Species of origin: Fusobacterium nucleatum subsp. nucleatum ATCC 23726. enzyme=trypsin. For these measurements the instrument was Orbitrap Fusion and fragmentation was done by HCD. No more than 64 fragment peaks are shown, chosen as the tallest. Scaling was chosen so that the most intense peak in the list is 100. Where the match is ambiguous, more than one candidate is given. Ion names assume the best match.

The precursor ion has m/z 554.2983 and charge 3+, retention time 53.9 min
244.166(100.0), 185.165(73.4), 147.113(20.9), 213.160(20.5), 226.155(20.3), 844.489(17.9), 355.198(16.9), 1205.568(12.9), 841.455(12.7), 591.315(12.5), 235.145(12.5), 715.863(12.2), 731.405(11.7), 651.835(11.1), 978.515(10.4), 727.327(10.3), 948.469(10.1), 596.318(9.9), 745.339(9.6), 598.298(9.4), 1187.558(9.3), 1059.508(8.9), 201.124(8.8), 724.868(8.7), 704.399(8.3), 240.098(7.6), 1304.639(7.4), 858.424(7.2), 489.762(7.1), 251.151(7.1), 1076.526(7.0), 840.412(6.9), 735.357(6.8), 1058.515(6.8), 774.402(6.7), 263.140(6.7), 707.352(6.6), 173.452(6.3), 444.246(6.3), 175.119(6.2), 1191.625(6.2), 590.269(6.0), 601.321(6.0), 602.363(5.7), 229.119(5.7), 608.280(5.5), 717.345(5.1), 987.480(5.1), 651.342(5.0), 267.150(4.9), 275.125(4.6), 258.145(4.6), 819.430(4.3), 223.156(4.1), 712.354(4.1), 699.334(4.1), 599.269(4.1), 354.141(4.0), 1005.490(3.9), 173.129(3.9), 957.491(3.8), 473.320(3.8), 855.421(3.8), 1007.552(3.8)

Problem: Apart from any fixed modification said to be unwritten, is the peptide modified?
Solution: None.

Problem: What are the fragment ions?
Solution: y1 (147.11), a2 (185.17), internal VE-28 (201.12), b2 (213.16), internal HI-28 (223.16), y2-18 (226.16), internal VE (229.12), y2 (244.17), internal HI (251.15), internal HH (275.13), y3-18 (355.20), y4 (444.25), y8^2+ (489.76), y5 (591.32), y11^2+ (596.32), y12-18^2+ (651.34), y12-17^2+ (651.84), y6 (704.40), y13-18^2+ (715.86), y13^2+ (724.87), y14^2+ (774.40), y7 (841.46), b9 (957.49), y8 (978.52), y11 (1191.63)

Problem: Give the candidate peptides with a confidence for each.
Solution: IVEQGGVHHIFAEPK 99%

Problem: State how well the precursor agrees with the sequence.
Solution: The computed m/z is 554.2984; the error is therefore -0.1 ppm.

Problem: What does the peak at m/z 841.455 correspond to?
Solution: m/z 841.455 represents y7, namely the last 7 residues (HIFAEPK), charge 1+.

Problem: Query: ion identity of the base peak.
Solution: m/z 244.166 is assigned as y2, that is, the last 2 residues (PK), charge 1+.

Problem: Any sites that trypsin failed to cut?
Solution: Missed sites: 0.